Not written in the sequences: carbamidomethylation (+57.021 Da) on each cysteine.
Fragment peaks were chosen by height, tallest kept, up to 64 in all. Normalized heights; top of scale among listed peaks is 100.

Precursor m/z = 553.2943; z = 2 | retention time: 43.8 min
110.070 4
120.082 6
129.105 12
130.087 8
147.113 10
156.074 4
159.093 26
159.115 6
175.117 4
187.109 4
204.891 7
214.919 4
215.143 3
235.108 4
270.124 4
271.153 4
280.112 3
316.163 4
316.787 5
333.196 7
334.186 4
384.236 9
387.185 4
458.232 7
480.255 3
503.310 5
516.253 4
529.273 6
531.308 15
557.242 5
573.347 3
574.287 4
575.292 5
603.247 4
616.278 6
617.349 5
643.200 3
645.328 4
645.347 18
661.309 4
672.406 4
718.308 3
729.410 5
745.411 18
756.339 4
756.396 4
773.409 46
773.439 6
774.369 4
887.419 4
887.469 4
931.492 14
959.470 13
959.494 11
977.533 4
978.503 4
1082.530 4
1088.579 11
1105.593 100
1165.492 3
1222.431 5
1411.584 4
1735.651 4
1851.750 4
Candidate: RNLFNQWK (0.99)
Modified residues: none
Molecular formula: C51H76N16O12
Theoretical neutral mass: 1104.5829 Da
Share of listed intensity explained: 59%
Precursor neutral mass: 1104.574 Da
Residues the ladder does not order: R1-N2
Explained peaks: 120.082 = imm. F, 130.087 = y1-NH3, 147.113 = y1, 159.093 = imm. W, 271.153 = b2, 316.163 = y2-NH3, 333.196 = y2, 384.236 = b3, 480.255 = b7^2+, 503.310 = a4, 531.308 = b4, 575.292 = y4, 645.347 = b5, 745.411 = a6, 756.396 = b6-NH3, 773.409 = b6, 931.492 = a7, 959.494 = b7, 1105.593 = precursor

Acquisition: Species listed for the study: Pan troglodytes and Pongo pygmaeus. Sample conditions: material: sperm cells. The proteins underwent trypsin digestion. Instrument = Orbitrap Fusion.